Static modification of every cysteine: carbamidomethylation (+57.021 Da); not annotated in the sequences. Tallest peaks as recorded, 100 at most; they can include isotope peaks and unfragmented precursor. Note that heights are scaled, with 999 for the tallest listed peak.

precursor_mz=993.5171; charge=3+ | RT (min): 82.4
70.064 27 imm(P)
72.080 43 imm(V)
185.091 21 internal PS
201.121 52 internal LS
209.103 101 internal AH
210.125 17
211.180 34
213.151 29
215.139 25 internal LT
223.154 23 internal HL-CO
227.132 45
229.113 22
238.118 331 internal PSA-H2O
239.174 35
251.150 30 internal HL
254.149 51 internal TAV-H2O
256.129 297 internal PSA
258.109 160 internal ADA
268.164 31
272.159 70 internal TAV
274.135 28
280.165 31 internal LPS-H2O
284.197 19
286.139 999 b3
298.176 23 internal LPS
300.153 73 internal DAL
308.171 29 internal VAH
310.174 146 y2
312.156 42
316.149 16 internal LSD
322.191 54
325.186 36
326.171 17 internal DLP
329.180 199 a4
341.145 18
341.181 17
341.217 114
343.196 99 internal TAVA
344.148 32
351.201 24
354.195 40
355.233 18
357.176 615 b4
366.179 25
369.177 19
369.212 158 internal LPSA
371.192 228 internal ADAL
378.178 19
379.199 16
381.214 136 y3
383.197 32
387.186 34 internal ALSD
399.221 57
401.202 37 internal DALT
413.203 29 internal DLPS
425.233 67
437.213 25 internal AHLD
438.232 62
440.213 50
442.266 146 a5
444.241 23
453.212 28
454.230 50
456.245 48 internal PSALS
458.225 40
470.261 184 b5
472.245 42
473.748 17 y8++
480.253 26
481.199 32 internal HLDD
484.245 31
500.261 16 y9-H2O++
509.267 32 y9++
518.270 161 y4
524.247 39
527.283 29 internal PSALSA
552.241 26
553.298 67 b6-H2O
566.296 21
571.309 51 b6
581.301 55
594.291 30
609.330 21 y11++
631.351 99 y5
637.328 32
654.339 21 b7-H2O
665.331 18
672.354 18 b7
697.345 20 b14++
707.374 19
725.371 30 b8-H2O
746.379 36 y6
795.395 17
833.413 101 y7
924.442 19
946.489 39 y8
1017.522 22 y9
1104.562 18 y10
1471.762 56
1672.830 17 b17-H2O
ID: VADALTTAVAHLDDLPSALSALSDLHAYK (99%)
Modifications: none | Elemental formula: C132H212N34O44 | Monoisotopic mass: 2977.5397 Da | Mass error: -3.4 ppm | Share of listed intensity explained: 77% | Bond coverage: 16 of 28 | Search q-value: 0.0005 | Order taken from the database: V1-D3, A8-D14, L15-A18, Y28-K29

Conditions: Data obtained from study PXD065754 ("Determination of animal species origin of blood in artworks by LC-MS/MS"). Conditions of this sample: extract: tryptic peptide digest. The digest was prepared with trypsin. Instrument used: timsTOF HT.